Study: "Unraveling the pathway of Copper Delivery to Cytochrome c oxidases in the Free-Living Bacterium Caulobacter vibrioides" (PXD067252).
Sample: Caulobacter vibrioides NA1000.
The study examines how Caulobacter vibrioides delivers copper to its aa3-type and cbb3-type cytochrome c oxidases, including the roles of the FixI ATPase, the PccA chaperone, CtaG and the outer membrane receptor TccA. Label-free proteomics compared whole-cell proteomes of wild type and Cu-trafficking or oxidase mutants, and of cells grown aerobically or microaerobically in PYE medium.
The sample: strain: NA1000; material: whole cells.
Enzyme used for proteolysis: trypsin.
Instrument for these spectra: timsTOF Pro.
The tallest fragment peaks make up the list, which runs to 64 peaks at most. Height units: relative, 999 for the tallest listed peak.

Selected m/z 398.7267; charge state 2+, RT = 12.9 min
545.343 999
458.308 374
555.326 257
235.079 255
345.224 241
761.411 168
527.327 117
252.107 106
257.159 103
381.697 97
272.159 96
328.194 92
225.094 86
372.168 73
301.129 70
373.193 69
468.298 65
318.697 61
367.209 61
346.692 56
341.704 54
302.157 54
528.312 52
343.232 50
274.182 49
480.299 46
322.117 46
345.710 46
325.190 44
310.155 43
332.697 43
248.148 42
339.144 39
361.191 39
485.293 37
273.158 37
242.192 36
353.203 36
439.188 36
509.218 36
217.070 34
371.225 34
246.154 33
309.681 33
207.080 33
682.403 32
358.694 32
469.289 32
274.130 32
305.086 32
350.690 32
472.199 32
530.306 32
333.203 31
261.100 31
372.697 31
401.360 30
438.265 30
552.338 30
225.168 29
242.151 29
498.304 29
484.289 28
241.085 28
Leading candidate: NHSIAVR (confidence 0.99)
Modifications: none; Error: +4.7 ppm; Share of listed intensity explained: 53%; Protein's organism: Caulobacter vibrioides
Fragment ions: b2-NH3 (235.079) | b2 (252.107) | y2-NH3 (257.159) | SIA internal (272.159) | y2 (274.182) | b3-NH3 (322.117) | y3-NH3 (328.194) | y6-H2O(2+) (332.697) | b3 (339.144) | y6(2+) (341.704) | y3 (345.224) | y4 (458.308) | y5-H2O (527.327) | y5-NH3 (528.312) | y5 (545.343) | y6 (682.403)